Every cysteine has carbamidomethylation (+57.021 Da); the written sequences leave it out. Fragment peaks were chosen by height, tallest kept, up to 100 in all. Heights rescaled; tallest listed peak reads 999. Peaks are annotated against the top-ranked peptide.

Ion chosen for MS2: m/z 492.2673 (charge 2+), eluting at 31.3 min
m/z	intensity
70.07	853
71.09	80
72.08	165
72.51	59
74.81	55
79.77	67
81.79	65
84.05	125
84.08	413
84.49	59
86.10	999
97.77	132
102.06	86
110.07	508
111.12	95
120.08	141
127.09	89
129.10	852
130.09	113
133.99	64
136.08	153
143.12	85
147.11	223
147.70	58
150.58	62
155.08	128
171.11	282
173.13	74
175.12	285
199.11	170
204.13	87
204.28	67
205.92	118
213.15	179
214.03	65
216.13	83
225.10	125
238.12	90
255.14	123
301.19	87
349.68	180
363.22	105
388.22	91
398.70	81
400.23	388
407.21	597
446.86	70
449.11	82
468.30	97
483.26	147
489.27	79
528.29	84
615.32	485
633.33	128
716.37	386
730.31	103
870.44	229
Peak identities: 86.10 (immonium L/I) | 70.07 (immonium P) | 407.21 (y7++) | 615.32 (y5) | 400.23 (y3) | 716.37 (y6) | 175.12 (y1) | 171.11 (b2) | 870.44 (y8) | 349.68 (y6-H2O++) | 199.11 (PT internal) | 483.26 (precursor-H2O++) | 155.08 (GP internal) | 84.05 (immonium Q-NH3) | 127.09 (GP-CO internal) | 143.12 (a2) | 528.29 (y4) | 398.70 (y7-NH3++)
Ranked matches:
#1 LGPTSQPQR - 0.99
Modifications: none
Theoretical neutral mass: 982.5196 Da
Error: +0.5 ppm
Explained intensity: 51%
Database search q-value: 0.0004
Neutral mass: 982.520 Da

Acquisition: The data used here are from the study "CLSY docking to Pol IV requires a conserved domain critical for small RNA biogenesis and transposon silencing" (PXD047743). The biological source of the sample is Arabidopsis thaliana. Sample conditions: material: flowers, immunoprecipitated. Digest: trypsin. The mass spectrometer was Q Exactive.